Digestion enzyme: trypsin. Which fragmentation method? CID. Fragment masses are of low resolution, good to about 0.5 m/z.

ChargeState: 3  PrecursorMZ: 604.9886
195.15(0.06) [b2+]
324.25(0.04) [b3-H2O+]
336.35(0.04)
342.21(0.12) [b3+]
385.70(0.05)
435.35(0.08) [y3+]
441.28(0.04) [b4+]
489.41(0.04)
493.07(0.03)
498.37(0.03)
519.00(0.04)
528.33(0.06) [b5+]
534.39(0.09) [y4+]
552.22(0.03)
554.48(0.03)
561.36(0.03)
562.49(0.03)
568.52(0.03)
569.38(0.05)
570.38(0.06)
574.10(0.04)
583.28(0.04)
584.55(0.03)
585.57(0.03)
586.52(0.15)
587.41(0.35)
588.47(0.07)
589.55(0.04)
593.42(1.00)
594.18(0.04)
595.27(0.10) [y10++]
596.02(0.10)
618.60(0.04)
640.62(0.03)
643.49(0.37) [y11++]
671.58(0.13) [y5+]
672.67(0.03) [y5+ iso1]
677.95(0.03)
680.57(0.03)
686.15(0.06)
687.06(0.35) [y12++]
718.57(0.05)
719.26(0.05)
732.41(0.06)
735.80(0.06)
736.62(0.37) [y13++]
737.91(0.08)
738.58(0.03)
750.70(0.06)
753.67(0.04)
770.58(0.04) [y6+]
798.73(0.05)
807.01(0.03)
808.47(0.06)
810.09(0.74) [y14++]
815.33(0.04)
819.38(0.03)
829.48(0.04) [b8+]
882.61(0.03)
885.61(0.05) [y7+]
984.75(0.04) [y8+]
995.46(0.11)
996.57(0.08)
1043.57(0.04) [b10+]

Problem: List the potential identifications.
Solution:
  GHFVSPGFVDVHVHLR[+10.0083], probability 0.99

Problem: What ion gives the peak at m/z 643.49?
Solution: At m/z 643.49 the ion is y11++, which denotes the last 11 residues (PGFVDVHVHLR), charge 2+.